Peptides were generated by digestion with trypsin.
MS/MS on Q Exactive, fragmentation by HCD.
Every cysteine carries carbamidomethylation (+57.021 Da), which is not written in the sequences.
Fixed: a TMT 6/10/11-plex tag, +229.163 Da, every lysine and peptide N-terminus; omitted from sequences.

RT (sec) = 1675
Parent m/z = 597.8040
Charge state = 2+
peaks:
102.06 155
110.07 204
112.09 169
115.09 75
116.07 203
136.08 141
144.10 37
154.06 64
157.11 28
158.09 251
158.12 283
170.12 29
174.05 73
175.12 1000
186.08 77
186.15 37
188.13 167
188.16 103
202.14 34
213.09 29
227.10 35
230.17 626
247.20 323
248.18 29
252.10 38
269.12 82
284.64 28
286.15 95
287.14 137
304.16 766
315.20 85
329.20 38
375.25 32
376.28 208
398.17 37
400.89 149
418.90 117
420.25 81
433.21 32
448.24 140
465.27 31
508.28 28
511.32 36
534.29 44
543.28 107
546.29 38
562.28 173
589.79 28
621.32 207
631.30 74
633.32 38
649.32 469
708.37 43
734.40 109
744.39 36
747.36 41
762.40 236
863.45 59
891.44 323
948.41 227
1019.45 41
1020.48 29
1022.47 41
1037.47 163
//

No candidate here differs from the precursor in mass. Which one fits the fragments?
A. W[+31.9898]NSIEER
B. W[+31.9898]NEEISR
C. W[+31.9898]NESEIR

A, sequence W[+31.9898]NSIEER. How many b and y ions does each candidate match? 12 for A, 6 for B and 6 for C.

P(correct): 90%
Fragment ions: 175.12 y1; 304.16 y2; 433.21 y3; 546.29 y4; 633.32 y5; 747.36 y6; 448.24 b1; 562.28 b2; 649.32 b3; 762.40 b4; 891.44 b5; 1020.48 b6; 157.11 y1-H2O; 158.09 y1-NH3; 286.15 y2-H2O; 287.14 y2-NH3; 631.30 b3-H2O; 744.39 b4-H2O; 420.25 a1; 534.29 a2; 621.32 a3; 734.40 a4; 863.45 a5; 102.06 E immonium; 112.09 R-NH3 immonium; 230.17 intact tag